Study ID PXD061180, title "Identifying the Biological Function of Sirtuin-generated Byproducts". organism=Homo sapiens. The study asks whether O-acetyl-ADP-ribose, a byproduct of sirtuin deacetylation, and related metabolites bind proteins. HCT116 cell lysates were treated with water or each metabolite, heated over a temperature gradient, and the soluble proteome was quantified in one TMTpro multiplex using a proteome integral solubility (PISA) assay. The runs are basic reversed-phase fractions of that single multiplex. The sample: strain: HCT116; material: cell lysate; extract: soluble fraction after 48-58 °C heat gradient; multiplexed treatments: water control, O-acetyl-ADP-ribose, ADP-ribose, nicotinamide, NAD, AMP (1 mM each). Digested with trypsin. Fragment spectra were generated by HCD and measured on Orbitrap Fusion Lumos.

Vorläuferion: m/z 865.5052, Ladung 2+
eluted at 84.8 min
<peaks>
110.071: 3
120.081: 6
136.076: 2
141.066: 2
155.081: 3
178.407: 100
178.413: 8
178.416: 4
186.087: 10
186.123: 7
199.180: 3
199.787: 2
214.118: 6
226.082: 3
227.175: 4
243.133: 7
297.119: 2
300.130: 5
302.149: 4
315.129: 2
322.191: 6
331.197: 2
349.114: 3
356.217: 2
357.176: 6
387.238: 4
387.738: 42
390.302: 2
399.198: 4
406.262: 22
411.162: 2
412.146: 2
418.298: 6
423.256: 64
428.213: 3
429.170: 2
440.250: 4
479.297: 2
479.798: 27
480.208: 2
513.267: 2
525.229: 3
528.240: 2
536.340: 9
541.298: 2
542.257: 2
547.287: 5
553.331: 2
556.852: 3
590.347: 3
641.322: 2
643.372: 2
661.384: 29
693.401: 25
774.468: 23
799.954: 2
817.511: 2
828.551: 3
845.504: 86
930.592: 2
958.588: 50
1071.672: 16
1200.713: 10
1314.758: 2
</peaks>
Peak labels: 406.262 [b1 +[TMTpro]-T]; 590.347 [b3 +PS]; 661.384 [b4 +A]; 774.468 [b5 +L]; 845.504 [b6 +A]; 958.588 [b7 +I]; 1071.672 [b8 +L]; 1200.713 [b9 +E]; 1314.758 [b10 +N]; 513.267 [y5-NH3]; 641.322 [y6-H2O]; 643.372 [b4-H2O]; 817.511 [a6]; 930.592 [a7]; 297.119 [int(ENA-H2O)]; 300.130 [int(NAN)]; 315.129 [int(ENA)]; 356.217 [int(ILE)]; 357.176 [int(LEN)]; 399.198 [int(NANV)]; 428.213 [int(LENA)]; 429.170 [int(ENAN)]; 440.250 [int(PSALA)]; 553.331 [int(PSALAI)]
Proposed peptide: [TMTpro]-TPSALAILENANVL 99%
PTMs: a TMTpro tag on the N-terminus
Chemical formula: C71[13C]7H133N17[15N]2O24
Precursor mass error: +0.7 ppm
Explained intensity: 42%
Bonds covered: 9 of 13
Protein: Fructose-bisphosphate aldolase C (ALDOC, P09972)
Location: 158-171
Measured neutral mass: 1728.996 Da
Peptide ends: one end was not made by the enzyme
Stretches of unproven order: P2-S3, A11-L14